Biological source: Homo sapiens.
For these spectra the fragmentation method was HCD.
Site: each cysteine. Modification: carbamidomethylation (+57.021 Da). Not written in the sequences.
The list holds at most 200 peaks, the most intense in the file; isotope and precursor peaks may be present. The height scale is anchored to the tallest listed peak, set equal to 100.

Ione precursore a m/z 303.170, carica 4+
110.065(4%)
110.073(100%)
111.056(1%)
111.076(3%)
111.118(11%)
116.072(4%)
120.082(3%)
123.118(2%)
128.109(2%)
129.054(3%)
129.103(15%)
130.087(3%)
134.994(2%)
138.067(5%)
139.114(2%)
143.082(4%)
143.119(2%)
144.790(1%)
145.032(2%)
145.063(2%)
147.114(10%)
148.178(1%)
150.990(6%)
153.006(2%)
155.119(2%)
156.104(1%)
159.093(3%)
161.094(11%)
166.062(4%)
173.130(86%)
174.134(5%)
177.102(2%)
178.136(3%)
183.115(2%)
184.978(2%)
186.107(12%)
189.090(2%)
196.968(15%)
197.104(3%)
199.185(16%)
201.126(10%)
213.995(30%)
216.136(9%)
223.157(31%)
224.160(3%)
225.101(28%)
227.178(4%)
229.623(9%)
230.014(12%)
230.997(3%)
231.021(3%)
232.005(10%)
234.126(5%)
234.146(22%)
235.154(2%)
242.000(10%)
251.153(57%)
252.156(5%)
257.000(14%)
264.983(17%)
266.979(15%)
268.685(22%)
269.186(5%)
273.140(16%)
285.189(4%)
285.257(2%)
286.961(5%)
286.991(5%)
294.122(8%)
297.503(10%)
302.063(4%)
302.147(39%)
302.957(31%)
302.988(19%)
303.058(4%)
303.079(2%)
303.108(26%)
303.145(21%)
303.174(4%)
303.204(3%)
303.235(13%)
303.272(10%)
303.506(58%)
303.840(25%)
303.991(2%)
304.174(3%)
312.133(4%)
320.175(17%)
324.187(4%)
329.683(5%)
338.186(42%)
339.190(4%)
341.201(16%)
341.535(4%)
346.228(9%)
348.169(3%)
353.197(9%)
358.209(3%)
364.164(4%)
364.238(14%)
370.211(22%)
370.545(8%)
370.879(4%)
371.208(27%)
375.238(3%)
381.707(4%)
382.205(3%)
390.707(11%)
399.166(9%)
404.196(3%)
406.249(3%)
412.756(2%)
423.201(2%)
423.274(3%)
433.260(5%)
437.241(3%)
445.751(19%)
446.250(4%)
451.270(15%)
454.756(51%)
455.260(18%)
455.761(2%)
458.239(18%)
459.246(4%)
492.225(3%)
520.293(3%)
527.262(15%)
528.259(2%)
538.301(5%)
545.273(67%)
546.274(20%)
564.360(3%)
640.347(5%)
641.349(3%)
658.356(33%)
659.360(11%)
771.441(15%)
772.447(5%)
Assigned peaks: 147.114 (y1 +K), 234.146 (y2 +S), 371.208 (y3 +H), 186.107 (y3++), 458.239 (y4 +S), 229.623 (y4++), 545.273 (y5 +S), 273.140 (y5++), 658.356 (y6 +L), 329.683 (y6++), 771.441 (y7 +L), 454.756 (y8++ +H), 341.201 (y9+++ +L), 370.211 (y10+++ +S), 189.090 (b2 +TS), 129.103 (y1-H2O), 130.087 (y1-NH3), 216.136 (y2-H2O), 353.197 (y3-H2O), 177.102 (y3-H2O++), 527.262 (y5-H2O), 640.347 (y6-H2O), 445.751 (y8-H2O++), 161.094 (a2), 303.174 (p++++), 173.130 (int SL-CO), 183.115 (int SL-H2O), 197.104 (int SH-CO), 201.126 (int SL), 223.157 (int LH-CO), 225.101 (int SH), 227.178 (int LL), 251.153 (int LH), 294.122 (int SSH-H2O), 312.133 (int SSH), 320.175 (int SLH-H2O), 338.186 (int SLH), 364.238 (int LHL), 399.166 (int SSHS), 451.270 (int SLHL), 110.073 (immonium H), 111.076 (immonium H isotope), 174.134 (int SL-CO isotope), 224.160 (int LH-CO isotope), 252.156 (int LH isotope), 339.190 (int SLH isotope), 341.535 (y9+++ isotope), 370.545 (y10+++ isotope), 370.879 (y10+++ 2nd isotope), 446.250 (y8-H2O++ isotope), 455.260 (y8++ isotope), 455.761 (y8++ 2nd isotope), 459.246 (y4 isotope), 546.274 (y5 isotope), 641.349 (y6-H2O isotope), 659.360 (y6 isotope), 772.447 (y7 isotope)
ID: TSLHLLSSHSK - firm
Modified residues: none
Chemical formula: C52H88N16O17
Bond coverage: 10 of 10
From protein: Transmembrane protein 200A (TMEM200A, Q86VY9)
Neutral mass: 1208.651 Da